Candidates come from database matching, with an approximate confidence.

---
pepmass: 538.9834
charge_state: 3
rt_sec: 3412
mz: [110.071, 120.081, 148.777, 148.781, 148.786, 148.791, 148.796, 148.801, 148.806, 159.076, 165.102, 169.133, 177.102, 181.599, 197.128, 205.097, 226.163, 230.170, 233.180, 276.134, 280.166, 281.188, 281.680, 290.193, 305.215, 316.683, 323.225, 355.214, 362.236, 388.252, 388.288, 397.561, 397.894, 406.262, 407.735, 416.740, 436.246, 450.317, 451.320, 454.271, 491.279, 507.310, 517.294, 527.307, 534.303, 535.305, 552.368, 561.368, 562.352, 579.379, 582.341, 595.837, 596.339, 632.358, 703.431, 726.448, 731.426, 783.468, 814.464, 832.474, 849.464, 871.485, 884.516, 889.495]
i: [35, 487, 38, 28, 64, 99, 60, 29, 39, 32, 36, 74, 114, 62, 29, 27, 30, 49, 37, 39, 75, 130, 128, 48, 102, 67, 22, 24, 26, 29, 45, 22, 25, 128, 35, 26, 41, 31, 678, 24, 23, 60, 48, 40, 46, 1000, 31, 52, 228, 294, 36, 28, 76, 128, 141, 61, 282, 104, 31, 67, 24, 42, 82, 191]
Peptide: [TMTpro]-TEPVTGFQK[TMTpro]
How sure: firm
Mods: a TMTpro tag on the N-terminus and a TMTpro tag on K9
Error: +0.6 ppm
Intensity explained: 77%
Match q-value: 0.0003
Peak assignments: immonium F = 120.081, int TG = 159.076, int PV-28 = 169.133, int GF-28 = 177.102, int PV = 197.128, int GF = 205.097, y1^2 = 226.163, int FQ = 276.134, y2-17^2 = 281.680, y2^2 = 290.193, cleaved tag = 305.215, y3-17^2 = 355.214, b1 = 406.262, y1 = 451.320, a2 = 507.310, b2-18 = 517.294, b2 = 535.305, y2-18 = 561.368, y2-17 = 562.352, y2 = 579.379, y8-18^2 = 596.339, b3 = 632.358, a4 = 703.431, y3 = 726.448, b4 = 731.426, y4 = 783.468, b5-18 = 814.464, b5 = 832.474, b6-18 = 871.485, y5 = 884.516, b6 = 889.495

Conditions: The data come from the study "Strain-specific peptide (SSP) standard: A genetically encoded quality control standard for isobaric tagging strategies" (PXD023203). The sample originates from Mus musculus. The sample: material: liver; mixed channels: liver from 8 mouse strains (129S1/SvImJ, A/J, C57BL/6J, CAST/EiJ, NOD/ShiLtJ, NZO/HlLtJ, PWK/PhJ, WSB/EiJ). Proteins were proteolysed with trypsin. MS2 spectra: HCD, acquired on Orbitrap Eclipse.